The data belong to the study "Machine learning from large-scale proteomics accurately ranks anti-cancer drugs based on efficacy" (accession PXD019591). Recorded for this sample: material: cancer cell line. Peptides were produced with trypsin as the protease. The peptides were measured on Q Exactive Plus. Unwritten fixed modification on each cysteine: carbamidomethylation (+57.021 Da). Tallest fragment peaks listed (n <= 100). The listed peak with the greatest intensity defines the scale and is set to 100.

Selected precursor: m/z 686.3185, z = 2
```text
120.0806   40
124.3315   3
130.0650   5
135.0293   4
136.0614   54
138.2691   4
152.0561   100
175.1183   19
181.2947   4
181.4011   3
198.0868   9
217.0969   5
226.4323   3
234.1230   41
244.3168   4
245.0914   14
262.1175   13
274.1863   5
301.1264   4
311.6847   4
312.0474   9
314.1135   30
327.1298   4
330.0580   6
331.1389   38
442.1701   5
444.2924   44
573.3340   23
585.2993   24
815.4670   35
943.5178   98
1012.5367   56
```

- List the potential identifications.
  NFS(ph)GAELEGLVR
Confidence: 0.99

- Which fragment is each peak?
  943.5178 → y9
1012.5367 → y10-98
444.2924 → y4
234.1230 → a2
120.0806 → immonium F
331.1389 → b3-98
815.4670 → y7
573.3340 → y5
175.1183 → y1
245.0914 → b2-17
262.1175 → b2
274.1863 → y2

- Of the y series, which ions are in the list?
  y1, y2, y4, y5, y7 and y9.

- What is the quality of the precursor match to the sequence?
  m/z calculated: 686.3188. Resulting error: -0.5 ppm.